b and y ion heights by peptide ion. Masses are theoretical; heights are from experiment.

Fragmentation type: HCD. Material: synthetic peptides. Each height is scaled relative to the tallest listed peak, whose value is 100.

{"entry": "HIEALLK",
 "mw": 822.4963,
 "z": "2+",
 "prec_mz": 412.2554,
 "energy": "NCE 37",
 "mz": [147.1128,226.1186,251.1503,260.1969,380.1928,451.2299,564.3140],
 "intensity": [92,9,85,38,32,100,35],
 "label": ["y1","b4(2+)","b2","y2","b3","b4","b5"]}

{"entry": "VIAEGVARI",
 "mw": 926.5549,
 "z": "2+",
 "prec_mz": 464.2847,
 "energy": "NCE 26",
 "mz": [132.1019,213.1598,284.1969,288.2030,358.2085,359.2401,398.7374,413.2395,414.7505,458.3085,470.2609,515.3300,569.3293,644.3726,715.4097,828.4938],
 "intensity": [1,29,6,1,2,3,1,2,2,2,1,19,1,17,100,5],
 "label": ["y1","b2","b3","y2","y7(2+)","y3","b8(2+)","b4","y8(2+)","y4","b5","y5","b6","y6","y7","y8"]}

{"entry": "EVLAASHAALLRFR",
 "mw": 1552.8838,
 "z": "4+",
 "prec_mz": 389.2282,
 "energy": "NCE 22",
 "mz": [175.1190,229.1183,328.5348,357.5454,381.2245,388.2505,404.9035,423.7690,442.5982,475.6210,484.2766,492.2985,535.8145,571.3331,606.8516,663.3937],
 "intensity": [1,2,9,14,46,2,100,8,42,1,1,9,18,27,15,1],
 "label": ["y1","b2","y8(3+)","y9(3+)","y10(3+)","y6(2+)","y11(3+)","y7(2+)","y12(3+)","y13(3+)","b5","y8(2+)","y9(2+)","y10(2+)","y11(2+)","y12(2+)"]}

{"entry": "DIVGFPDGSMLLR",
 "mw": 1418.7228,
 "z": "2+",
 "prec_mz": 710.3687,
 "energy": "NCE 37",
 "mz": [175.1190,229.1183,288.2030,328.1867,385.2082,401.2871,444.7340,676.3810,791.4080,888.4608,1035.5292,1092.5507,1191.6190],
 "intensity": [23,49,6,6,12,4,16,68,15,100,11,45,10],
 "label": ["y1","b2","y2","b3","b4","y3","y8(2+)","y6","y7","y8","y9","y10","y11"]}

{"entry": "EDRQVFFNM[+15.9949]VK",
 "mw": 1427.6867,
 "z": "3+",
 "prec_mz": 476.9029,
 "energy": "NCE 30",
 "mz": [147.1128,246.1812,265.1219,314.6561,327.6676,393.2166,401.1779,507.2596,529.2365,592.8159,628.3049,650.3293,654.3279,775.3734,801.3964,900.4648],
 "intensity": [14,7,7,2,6,14,14,53,58,3,70,4,100,18,42,1],
 "label": ["y1","y2","b4(2+)","b5(2+)","y5(2+)","y3","b3","y4","b4","y9(2+)","b5","y10(2+)","y5","b6","y6","y7"]}

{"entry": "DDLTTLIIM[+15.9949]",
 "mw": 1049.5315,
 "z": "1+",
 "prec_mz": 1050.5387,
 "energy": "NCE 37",
 "mz": [166.0532,231.0612,279.1373,344.1452,392.2214,445.1929,505.3054,546.2406,659.3246,772.4087],
 "intensity": [54,29,47,100,2,30,1,12,7,1],
 "label": ["y1","b2","y2","b3","y3","b4","y4","b5","b6","b7"]}